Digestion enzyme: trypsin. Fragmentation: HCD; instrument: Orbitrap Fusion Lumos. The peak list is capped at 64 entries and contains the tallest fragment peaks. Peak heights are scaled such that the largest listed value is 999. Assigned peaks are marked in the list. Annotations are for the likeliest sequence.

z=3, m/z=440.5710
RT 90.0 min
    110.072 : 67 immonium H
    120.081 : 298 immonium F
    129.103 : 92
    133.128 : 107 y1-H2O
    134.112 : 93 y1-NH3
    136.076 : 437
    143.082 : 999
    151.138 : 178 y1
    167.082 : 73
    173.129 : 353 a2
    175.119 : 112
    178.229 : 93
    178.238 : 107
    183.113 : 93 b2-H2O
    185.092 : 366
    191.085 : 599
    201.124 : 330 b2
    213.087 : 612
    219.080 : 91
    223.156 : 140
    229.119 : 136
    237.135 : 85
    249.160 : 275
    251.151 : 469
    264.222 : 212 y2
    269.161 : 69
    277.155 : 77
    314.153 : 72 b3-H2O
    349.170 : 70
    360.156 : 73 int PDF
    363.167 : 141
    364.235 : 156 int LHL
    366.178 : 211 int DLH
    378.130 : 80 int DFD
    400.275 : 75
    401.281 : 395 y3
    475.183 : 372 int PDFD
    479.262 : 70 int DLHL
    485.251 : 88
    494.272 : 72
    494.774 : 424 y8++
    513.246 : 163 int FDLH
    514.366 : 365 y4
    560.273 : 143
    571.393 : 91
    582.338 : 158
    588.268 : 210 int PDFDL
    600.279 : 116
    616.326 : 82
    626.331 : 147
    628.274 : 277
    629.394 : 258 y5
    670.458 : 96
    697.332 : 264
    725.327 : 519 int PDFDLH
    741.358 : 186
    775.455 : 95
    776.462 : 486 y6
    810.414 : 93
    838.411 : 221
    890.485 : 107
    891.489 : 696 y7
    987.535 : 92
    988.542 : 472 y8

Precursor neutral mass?
Neutral mass: 1318.691 Da; formula: (m/z − 1.00728) × 3.

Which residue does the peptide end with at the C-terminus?
Lysine, i.e. K.

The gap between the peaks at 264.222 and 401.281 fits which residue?
Delta = 137.059; match: histidine (H) (residue mass 137.059).

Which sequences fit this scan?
{"ISMPDFDLHLK[Label:2H(4)]": "near certain, 99%"}

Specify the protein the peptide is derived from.
Neuroblast differentiation-associated protein AHNAK (AHNAK, Q09666), residues 2579 to 2589.